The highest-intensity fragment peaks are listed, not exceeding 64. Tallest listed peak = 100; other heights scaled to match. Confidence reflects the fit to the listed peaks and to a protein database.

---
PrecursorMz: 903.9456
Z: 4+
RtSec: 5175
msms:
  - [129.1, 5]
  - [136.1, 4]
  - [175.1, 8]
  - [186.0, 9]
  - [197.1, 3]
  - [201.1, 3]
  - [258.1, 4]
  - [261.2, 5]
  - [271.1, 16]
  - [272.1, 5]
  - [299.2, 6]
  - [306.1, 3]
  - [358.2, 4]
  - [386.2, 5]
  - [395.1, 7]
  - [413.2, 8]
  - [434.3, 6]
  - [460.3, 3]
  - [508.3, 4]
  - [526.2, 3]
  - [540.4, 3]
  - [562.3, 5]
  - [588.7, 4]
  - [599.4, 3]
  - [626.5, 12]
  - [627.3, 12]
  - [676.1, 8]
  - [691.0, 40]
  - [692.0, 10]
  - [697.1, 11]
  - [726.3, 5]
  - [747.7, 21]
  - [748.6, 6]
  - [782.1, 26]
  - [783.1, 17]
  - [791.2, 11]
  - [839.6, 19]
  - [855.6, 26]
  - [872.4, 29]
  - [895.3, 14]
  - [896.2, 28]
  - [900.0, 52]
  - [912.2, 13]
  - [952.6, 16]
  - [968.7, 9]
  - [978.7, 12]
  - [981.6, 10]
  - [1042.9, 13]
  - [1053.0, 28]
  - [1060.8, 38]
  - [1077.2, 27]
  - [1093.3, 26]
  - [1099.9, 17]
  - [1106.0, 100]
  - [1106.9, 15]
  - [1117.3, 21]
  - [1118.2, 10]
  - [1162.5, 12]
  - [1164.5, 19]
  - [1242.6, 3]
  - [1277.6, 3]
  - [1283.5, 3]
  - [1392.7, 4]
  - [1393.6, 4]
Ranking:
1) GAGLSATIARSEHEISEIIDGLSEQENNEKQMR (almost certain)
Precursor error: +1.3 ppm
Matched intensity: 60%
Cleavages seen: 20 of 32
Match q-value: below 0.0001
Source protein: Nuclear receptor corepressor 1 (Ncor1, Q60974)
Taxon: Mus musculus
Observed mass: 3611.753 Da
Annotation: 175.1 is y(1)+, 306.1 is y(2)+, 434.3 is y(3)+, 562.3 is y(4)+, 460.3 is y(7)++, 588.7 is y(9)++, 1392.7 is y(11)+, 697.1 is y(11)++, 839.6 is y(14)++, 896.2 is y(15)++, 952.6 is y(16)++, 1117.3 is y(19)++, 981.6 is y(25)+++, 1053.0 is y(27)+++, 1106.0 is y(29)+++, 1162.5 is y(31)+++, 129.1 is b(2)+, 186.0 is b(3)+, 299.2 is b(4)+, 386.2 is b(5)+, 626.5 is b(13)++, 691.0 is b(14)++, 747.7 is b(15)++, 791.2 is b(16)++, 855.6 is b(17)++, 912.2 is b(18)++, 968.7 is b(19)++, 540.4 is b(7)-H2O+, 271.1 is a(4)+, 358.2 is a(5)+, 782.1 is y(13)++ or b(16)-H2O++, 1060.8 is y(18)++ or b(30)+++, 1393.6 is y(11)+ M+1

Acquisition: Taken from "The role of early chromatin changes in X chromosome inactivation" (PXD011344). Derived from Mus musculus. The study examines the order of chromatin and transcription changes during X chromosome loss of activity, induced by doxycycline-driven Xist expression in female mouse embryonic stem cells. To find HDAC3 interaction partners, anti-FLAG immunoprecipitations from endogenously 3xFLAG-tagged HDAC3 cells were compared with untagged parental cells by label-free mass spectrometry, in five replicates each. Experimental condition: strain: TX1072 female embryonic stem cell line or derived clone; material: embryonic stem cell nuclear extract; extract: anti-FLAG immunoprecipitation, on-bead digest. Proteolytic enzyme: trypsin. Instrument used: Orbitrap Fusion. Fragmentation used: HCD. Fragments were measured at unit resolution, so match them within 0.5 m/z.